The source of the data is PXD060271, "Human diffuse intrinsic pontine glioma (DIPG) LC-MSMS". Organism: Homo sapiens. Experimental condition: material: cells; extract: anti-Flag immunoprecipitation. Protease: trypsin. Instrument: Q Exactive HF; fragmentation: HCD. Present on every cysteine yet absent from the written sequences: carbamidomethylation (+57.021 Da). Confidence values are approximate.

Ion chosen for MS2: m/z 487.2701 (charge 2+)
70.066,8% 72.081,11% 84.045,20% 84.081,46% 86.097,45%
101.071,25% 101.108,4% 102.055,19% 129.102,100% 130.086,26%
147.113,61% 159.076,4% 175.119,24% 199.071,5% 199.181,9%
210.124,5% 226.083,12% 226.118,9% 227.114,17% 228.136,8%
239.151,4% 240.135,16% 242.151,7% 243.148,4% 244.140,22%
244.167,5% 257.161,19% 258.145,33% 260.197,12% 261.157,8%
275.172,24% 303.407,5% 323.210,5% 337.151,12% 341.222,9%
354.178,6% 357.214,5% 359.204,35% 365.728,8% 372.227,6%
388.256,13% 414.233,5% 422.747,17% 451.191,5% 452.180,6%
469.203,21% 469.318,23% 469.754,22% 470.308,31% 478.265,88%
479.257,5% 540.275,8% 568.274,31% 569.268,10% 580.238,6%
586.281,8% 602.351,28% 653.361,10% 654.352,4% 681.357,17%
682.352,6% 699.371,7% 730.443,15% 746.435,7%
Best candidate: ENKDVIQK
Confidence: very strong
Calculated monoisotopic mass: 972.5240 Da; Precursor mass error: +1.7 ppm; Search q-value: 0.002; Protein: CDK-activating kinase assembly factor MAT1 (MNAT1, P51948); Species: Homo sapiens
Assignments:
147.113	y1
275.172	y2
388.256	y3
244.167	y4++
602.351	y5
730.443	y6
365.728	y6++
422.747	y7++
586.281	b5
699.371	b6
129.102	y1-H2O
130.086	y1-NH3
257.161	y2-H2O
258.145	y2-NH3
357.214	y6-NH3++
414.233	y7-NH3++
226.083	b2-H2O
354.178	b3-H2O
469.203	b4-H2O
568.274	b5-H2O
681.357	b6-H2O
682.352	b6-NH3
102.055	a1
478.265	parent-H2O++
242.151	int. IQ
72.081	imm V
84.045	imm E-H2O
84.081	imm K-NH3
86.097	imm L/I
101.071	imm Q
101.108	imm K